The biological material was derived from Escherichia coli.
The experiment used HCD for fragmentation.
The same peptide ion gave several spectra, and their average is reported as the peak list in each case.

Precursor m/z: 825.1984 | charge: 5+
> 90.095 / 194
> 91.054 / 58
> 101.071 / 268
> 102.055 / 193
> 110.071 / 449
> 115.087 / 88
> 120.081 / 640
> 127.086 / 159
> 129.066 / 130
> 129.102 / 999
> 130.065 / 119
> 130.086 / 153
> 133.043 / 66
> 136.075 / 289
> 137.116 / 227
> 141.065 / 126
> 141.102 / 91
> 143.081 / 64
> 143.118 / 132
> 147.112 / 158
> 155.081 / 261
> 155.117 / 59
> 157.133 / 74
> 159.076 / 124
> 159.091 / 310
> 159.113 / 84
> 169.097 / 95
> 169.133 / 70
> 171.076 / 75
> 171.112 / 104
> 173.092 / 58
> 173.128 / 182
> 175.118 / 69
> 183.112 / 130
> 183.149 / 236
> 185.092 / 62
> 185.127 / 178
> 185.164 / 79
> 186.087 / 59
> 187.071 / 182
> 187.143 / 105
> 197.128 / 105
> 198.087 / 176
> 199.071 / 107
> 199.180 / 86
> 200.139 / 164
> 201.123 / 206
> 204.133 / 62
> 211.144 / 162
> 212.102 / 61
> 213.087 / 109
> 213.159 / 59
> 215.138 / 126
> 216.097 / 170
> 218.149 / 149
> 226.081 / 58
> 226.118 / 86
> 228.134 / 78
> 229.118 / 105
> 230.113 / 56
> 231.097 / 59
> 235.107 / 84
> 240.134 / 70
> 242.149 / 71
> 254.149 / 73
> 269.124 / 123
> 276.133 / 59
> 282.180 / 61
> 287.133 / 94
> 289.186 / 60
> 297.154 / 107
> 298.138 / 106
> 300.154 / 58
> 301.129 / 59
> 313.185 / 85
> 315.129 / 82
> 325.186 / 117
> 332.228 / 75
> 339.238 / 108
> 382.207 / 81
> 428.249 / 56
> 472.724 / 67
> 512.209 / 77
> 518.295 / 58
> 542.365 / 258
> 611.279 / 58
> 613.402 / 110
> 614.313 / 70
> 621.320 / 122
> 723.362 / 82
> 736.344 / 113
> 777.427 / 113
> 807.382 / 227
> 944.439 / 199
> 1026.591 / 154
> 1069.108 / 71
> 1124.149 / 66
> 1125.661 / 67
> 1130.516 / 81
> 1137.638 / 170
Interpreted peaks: 147.112 [y1]; 218.149 [y2]; 289.186 [y3]; 621.320 [y7]; 736.344 [y8]; 807.382 [y9]; 944.439 [y10]; 472.724 [y10^2]; 1130.516 [y11]; 187.071 [b2]; 315.129 [b4]; 129.102 [y1-H2O]; 130.086 [y1-NH3]; 200.139 [y2-H2O]; 201.123 [y2-NH3]; 226.081 [b3-H2O]; 512.209 [b6-H2O]; 611.279 [b7-H2O]; 159.076 [a2]; 216.097 [a3]; 287.133 [a4]; 325.186 [internal PLN]; 382.207 [internal GPLN]; 428.249 [internal NTVI]; 101.071 [imm(Q)]; 102.055 [imm(E)]; 110.071 [imm(H)]; 120.081 [imm(F)]; 159.091 [imm(W)]
Call: AN[Deamidated]GANTVIGPLNWDEKGDLKGFDFGVFQWHADGSSTAAK (very likely)
Modified residues: deamidation on N2 | Calculated mass: 4120.9555 Da | Protein: Leucine-specific-binding protein (livK, P04816) | Location: 331-369 | Organism: Escherichia coli | Order not fixed by the main ion series: A1-N2, G3-A4, N5-Q28, G33-T36